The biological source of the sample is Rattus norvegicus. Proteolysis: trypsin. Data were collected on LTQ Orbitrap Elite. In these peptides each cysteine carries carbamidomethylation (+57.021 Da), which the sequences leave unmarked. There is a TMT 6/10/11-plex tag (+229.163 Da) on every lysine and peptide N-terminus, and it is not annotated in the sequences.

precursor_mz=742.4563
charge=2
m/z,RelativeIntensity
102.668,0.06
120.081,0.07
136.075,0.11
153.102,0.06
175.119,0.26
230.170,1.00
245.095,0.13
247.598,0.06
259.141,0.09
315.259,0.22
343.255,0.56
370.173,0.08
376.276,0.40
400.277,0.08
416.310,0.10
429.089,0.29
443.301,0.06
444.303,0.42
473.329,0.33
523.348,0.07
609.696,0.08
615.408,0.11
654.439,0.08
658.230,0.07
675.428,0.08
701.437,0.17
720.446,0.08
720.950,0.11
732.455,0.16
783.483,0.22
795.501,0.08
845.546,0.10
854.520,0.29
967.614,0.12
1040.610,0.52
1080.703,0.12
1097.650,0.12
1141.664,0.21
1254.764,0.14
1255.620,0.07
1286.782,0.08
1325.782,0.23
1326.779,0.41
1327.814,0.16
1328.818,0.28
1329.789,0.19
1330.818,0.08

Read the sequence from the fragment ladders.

A precursor at m/z 742.4563 with charge 2+ means a neutral mass of 1482.898 Da.

y ladder, starting at 19.018 for water plus a proton, read from the C-terminus:
y1 175.119: +156.101 = R
y? 701.437: +526.318 = an unread stretch
y? 1040.610: +339.173 = an unread stretch
y? 1141.664: +101.054 = T
Spacing between the final y ion and MH+: 342.24 = L/I with the terminal +229.16

b-ion series, N-terminus onward, starting at 1.007 (a proton):
b1 343.255: +342.248 = L/I with the terminal +229.16
b2 444.303: +101.048 = T
b4 654.439: +210.136 = a mass that would fit L/I + P
b5 783.483: +129.044 = E
b6 854.520: +71.037 = A
b7 967.614: +113.094 = L/I
b8 1080.703: +113.089 = L/I
From the last b ion up to MH+ less water: 385.19 = an unread stretch

b 1080.703 plus y 175.119 differs from the neutral mass plus two protons by 229.09 = a mass that would fit Q + T

These steps get as far as LT<gap 210.136>EALL<gap 229.09>R, leaving the gaps open. Any L could be I.

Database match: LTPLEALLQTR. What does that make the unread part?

Gap 210.136 -> PL (210.137)
Gap 229.09 -> QT (229.106)
Calculated mass 1482.897 Da; observed 1482.898 Da.

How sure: very high, 99%
What each peak is: 175.119: y1, 701.437: y6, 1040.610: y9, 1141.664: y10, 343.255: b1, 444.303: b2, 654.439: b4, 783.483: b5, 854.520: b6, 967.614: b7, 1080.703: b8, 259.141: y2-NH3, 523.348: b3-H2O, 315.259: a1, 416.310: a2, 230.170: tag ion